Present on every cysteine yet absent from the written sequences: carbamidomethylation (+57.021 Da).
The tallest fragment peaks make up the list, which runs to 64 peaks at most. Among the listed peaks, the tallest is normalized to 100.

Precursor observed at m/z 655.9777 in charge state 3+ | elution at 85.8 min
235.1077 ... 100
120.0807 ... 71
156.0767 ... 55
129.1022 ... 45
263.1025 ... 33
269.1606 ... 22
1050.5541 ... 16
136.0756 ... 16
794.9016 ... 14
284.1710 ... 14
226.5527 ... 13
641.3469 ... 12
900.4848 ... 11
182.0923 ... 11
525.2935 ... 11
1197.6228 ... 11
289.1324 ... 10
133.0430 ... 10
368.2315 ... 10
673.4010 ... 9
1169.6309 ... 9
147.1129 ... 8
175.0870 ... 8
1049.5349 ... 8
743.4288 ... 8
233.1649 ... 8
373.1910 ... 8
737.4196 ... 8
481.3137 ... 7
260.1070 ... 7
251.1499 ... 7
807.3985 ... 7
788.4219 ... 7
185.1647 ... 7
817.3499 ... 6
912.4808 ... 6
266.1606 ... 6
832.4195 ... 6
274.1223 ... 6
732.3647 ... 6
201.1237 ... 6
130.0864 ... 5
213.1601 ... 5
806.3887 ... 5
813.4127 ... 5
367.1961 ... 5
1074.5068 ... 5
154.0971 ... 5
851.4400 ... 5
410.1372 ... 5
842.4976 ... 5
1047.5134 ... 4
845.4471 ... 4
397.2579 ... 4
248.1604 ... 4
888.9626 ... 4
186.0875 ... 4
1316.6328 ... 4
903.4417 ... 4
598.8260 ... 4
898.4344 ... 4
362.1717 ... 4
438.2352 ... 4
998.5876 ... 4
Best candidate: DFVCKLEGNDFCIVLH, 0.99
PTMs: only the fixed ones; Molecular formula: C87H132N22O26S2; Monoisotopic mass: 1964.9125 Da; Mass error: -0.6 ppm; Explained intensity: 53%; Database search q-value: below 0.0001; Neutral mass: 1964.911 Da; Peptide ends: one end was not made by the enzyme
Annotation: {"235.11": "a2", "120.08": "F immonium", "156.08": "y1", "263.10": "b2", "269.16": "y2", "641.35": "y5", "289.13": "internal-CK", "133.04": "C(cam) immonium", "368.23": "y3", "373.19": "b6-H2O^2", "481.31": "y4", "260.11": "internal-VC", "251.15": "y2-H2O", "788.42": "y6", "185.16": "internal-IV-CO", "274.12": "internal-CI", "213.16": "internal-IV", "1074.51": "y9", "1316.63": "y11", "903.44": "y7", "362.17": "b3"}

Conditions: Species: Fervidobacterium pennivorans DSM 9078. The sample: strain: DSM 9078; genome: CP003260. Proteolytic enzyme: trypsin. Instrument for these spectra: Orbitrap Exploris 480.